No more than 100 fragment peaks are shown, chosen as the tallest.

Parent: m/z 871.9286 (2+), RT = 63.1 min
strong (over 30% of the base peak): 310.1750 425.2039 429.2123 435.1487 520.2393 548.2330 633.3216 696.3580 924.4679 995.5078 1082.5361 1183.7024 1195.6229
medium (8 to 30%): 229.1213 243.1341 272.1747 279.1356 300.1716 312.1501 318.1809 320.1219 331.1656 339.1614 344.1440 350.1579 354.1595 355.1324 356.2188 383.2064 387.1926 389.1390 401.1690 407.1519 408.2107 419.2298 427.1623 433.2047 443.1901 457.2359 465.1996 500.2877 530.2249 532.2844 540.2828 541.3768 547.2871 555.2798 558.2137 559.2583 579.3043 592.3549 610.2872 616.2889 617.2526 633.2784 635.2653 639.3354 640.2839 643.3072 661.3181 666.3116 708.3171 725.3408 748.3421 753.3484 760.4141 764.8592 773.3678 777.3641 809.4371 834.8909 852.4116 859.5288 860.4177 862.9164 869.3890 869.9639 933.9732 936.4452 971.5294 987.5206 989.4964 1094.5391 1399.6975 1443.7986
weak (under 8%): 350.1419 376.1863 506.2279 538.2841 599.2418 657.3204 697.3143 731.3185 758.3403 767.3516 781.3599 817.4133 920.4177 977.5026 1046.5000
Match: LDDGFISADLGTLDYK [very high]
Mods: none; Chemical formula: C78H119N17O28; Calculated monoisotopic mass: 1741.8410 Da; Explained intensity: 52%; Order not shown by the fragments: L1-D2, Y15-K16
Ions assigned: b2 at 229.1213; y2 at 310.1750; internal-GFI at 318.1809; internal-DGF at 320.1219; b3 at 344.1440; b4 at 401.1690; internal-FISA at 419.2298; y3 at 425.2039; internal-DGFI at 433.2047; internal-DDGF at 435.1487; a5 at 520.2393; b5-H2O at 530.2249; y4 at 538.2841; b5 at 548.2330; a6 at 633.3216; y5 at 639.3354; b6-H2O at 643.3072; b6 at 661.3181; y6 at 696.3580; b7 at 748.3421; y7 at 809.4371; prec-H2O++ at 862.9164; y8 at 924.4679; y9-H2O at 977.5026; y9 at 995.5078; y10 at 1082.5361; y11 at 1195.6229; y13 at 1399.6975

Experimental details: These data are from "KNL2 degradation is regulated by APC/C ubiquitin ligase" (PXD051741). The analysed material came from Arabidopsis thaliana. enzyme=trypsin. Acquired on maXis.